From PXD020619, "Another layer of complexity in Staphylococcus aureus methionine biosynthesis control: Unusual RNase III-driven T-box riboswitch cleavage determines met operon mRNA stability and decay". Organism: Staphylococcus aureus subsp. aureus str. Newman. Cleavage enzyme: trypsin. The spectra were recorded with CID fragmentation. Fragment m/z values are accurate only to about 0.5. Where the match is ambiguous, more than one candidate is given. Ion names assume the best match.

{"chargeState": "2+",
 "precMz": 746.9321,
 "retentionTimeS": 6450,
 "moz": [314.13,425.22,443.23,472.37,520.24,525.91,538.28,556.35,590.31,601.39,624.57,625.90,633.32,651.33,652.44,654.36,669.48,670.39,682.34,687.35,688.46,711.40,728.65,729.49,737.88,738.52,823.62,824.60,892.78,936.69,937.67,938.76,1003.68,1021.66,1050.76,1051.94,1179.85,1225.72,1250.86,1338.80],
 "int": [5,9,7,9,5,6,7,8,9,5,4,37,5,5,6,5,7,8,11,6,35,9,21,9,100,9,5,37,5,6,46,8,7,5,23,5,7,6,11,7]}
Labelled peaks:
737.88 → precursor-H2O++
937.67 → y8
625.90 → y11++
824.60 → y7
688.46 → y6
1050.76 → y9
1250.86 → y11
682.34 → y12++
472.37 → y4
590.31 → y10++
425.22 → b4-H2O
556.35 → b5
938.76 → y8 M+1
443.23 → b4
1003.68 → b9-H2O
669.48 → b6
538.28 → b5-H2O
1338.80 → b12
1179.85 → y10
652.44 → b6-NH3
525.91 → y9++
1225.72 → b11
601.39 → y5
892.78 → b8
651.33 → b6-H2O
1021.66 → b9
314.13 → b3
1051.94 → y9 M+1
Peptide: EIAEILK[Label:13C(6)15N(2)]SEGFIK[Label:13C(6)15N(2)] - firm, 99%
Formula: C56[13C]12H113N11[15N]4O21 | Calculated mass: 1491.8519 Da | Explained intensity: 82% | Cleavages seen: 11 of 12 | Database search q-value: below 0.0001 | Source protein: Small ribosomal subunit protein uS8 (rpsH, A6QJ78) | Residues: 35-47 | Measured neutral mass: 1491.850 Da | Stretches of unproven order: G10-F11